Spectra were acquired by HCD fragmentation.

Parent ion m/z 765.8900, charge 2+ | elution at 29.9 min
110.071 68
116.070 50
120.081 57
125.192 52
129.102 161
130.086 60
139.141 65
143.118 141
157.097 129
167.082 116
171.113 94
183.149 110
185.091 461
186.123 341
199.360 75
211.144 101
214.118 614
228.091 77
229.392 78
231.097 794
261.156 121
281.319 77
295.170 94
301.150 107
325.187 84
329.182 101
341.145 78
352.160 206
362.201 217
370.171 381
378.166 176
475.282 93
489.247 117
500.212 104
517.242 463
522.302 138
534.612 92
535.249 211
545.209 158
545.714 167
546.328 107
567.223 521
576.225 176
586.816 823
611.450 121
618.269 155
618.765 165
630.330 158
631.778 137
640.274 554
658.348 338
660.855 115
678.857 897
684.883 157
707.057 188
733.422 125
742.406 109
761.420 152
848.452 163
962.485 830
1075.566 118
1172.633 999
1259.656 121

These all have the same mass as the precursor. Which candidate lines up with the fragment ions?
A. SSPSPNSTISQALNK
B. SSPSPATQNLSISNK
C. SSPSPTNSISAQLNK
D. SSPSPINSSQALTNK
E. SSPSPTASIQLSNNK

SSPSPINSSQALTNK, labeled D. Matches among the b and y ions: 7 for A, 7 for B, 7 for C, 13 for D and 7 for E.

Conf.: 99%
Ion assignments: 129.102 [y1-H2O], 130.086 [y1-NH3], 261.156 [y2], 325.187 [internal-PIN], 329.182 [internal-LTN], 341.145 [b4-H2O], 362.201 [y3], 475.282 [y4], 546.328 [y5], 586.816 [y11^2], 630.330 [y12^2], 678.857 [y13^2], 761.420 [y7], 848.452 [y8], 962.485 [y9], 1075.566 [y10], 1172.633 [y11], 1259.656 [y12]